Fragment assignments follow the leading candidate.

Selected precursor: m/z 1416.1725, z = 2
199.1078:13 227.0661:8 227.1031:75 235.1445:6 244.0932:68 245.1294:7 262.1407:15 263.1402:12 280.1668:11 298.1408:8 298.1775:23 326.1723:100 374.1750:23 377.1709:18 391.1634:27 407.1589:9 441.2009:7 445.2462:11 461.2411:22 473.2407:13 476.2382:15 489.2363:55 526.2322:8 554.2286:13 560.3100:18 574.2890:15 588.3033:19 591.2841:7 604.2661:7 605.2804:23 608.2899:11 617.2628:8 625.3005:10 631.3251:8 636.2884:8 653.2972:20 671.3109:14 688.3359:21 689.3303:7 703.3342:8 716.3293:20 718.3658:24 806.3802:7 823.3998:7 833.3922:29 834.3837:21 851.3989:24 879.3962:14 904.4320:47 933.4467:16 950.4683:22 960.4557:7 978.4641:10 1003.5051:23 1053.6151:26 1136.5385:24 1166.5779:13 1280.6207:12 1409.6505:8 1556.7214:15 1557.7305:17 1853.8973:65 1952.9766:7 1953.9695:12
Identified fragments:
b(2)-NH3 227.0661
b(2) 244.0932
y(2) 262.1407
internal-VPT-H2O 280.1668
internal-VPT 298.1775
internal-PEV 326.1723
internal-FPE 374.1750
y(3) 377.1709
b(3) 391.1634
internal-ENY 407.1589
internal-PTVF 445.2462
internal-YVPT 461.2411
internal-FPEV 473.2407
y(4) 476.2382
internal-PEVY 489.2363
internal-FENY 554.2286
internal-PTVFE 574.2890
internal-PEVYV 588.3033
y(5) 605.2804
b(5) 617.2628
a(6) 688.3359
b(6) 716.3293
y(6) 718.3658
y(7) 833.3922
a(7) 851.3989
b(7) 879.3962
y(8) 904.4320
a(8) 950.4683
b(8)-H2O 960.4557
b(8) 978.4641
y(9) 1003.5051
y(10) 1166.5779
y(11) 1280.6207
y(12) 1409.6505
y(13) 1556.7214
y(13) M+1 1557.7305
y(16) 1853.8973
y(17) 1952.9766
y(17) M+1 1953.9695
Peptide call: DQFPEVYVPTVFENYVADIEVDN(+0.98)K
Probability correct: 99%
Molecular formula: C130H187N27O44 | Calculated monoisotopic mass: 2830.3225 Da | Error: +2.8 ppm | Share of listed intensity explained: 71% | Order not shown by the fragments: D1-Q2, P4-E5, P9-V11, N23-K24

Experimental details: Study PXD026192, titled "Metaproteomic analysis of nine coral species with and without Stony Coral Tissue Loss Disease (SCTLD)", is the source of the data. Sample conditions: organism: Pseudodiploria strigosa; material: coral nubbin (tissue with skeleton). The digesting enzyme was trypsin. Instrument used: Orbitrap Fusion Lumos.